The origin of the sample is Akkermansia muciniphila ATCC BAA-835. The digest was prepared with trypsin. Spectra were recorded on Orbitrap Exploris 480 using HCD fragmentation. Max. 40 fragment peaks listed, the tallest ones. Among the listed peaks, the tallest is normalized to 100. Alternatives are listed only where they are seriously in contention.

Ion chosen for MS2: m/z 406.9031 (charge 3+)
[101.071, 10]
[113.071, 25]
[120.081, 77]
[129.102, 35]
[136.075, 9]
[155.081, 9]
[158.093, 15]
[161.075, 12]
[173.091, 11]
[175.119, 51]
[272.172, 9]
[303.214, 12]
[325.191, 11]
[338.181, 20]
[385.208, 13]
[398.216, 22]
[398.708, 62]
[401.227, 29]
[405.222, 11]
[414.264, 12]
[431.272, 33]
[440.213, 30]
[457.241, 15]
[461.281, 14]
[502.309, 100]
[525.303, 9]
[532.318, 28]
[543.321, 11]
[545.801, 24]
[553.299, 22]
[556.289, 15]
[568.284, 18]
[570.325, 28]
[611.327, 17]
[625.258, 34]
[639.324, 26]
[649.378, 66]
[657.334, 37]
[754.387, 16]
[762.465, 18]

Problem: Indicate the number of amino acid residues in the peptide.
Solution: 10 residues long.

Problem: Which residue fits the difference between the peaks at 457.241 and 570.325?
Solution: Spacing 113.084 -> leucine or isoleucine (L/I), residue mass 113.084.

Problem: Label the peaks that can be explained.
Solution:
y1 175.119
y2 303.214
y3 431.272
y4 502.309
y5 649.378
y5(2+) 325.191
y6 762.465
y9(2+) 545.801
b4 457.241
b5 570.325
y1-NH3 158.093
b4-NH3 440.213
b5-NH3 553.299
precursor-NH3(3+) 401.227
Imm-Q 101.071
Imm-F 120.081

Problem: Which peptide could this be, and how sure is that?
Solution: KAEQLFAQKR (high, 99%)

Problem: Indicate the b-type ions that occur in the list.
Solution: b4 and b5.

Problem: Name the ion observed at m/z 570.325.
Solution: For m/z 570.325, the assignment is b5: the first 5 residues (KAEQL), charge 1+.